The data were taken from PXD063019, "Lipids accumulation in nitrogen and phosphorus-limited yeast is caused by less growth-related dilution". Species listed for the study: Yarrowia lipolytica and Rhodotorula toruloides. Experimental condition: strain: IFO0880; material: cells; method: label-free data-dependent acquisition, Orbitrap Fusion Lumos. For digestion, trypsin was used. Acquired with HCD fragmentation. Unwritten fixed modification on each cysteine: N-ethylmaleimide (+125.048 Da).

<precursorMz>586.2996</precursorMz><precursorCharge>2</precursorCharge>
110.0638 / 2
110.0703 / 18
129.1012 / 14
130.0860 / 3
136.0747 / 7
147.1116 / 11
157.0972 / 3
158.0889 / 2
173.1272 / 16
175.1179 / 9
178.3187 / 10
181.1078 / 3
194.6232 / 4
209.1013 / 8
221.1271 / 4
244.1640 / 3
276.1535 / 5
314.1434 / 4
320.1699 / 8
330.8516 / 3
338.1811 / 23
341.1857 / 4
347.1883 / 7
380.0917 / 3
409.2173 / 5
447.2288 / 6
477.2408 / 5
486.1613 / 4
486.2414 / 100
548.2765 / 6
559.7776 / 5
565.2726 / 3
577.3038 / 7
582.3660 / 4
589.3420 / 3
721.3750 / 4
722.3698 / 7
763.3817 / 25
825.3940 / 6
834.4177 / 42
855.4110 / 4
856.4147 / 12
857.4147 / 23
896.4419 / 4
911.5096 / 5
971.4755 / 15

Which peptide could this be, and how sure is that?
SIHASSLEAEK (confidence 99%)

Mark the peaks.
mz,ion
147.1116,y1 +K
276.1535,y2 +E
347.1883,y3 +A
763.3817,y7
834.4177,y8 +A
971.4755,y9 +H
486.2414,y9²⁺
338.1811,b3 +SIH
409.2173,b4 +A
896.4419,b9
129.1012,y1-H2O
130.0860,y1-NH3
477.2408,y9-H2O²⁺
320.1699,b3-H2O
565.2726,b6-H2O
173.1272,a2
181.1078,HA-CO internal
209.1013,HA internal
110.0703,imm. H

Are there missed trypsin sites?
There are none.

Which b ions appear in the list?
b3, b4 and b9.

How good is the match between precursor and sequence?
Theoretical m/z = 586.3013, thus error = -2.9 ppm.

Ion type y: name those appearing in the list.
y1, y2, y3, y7, y8 and y9.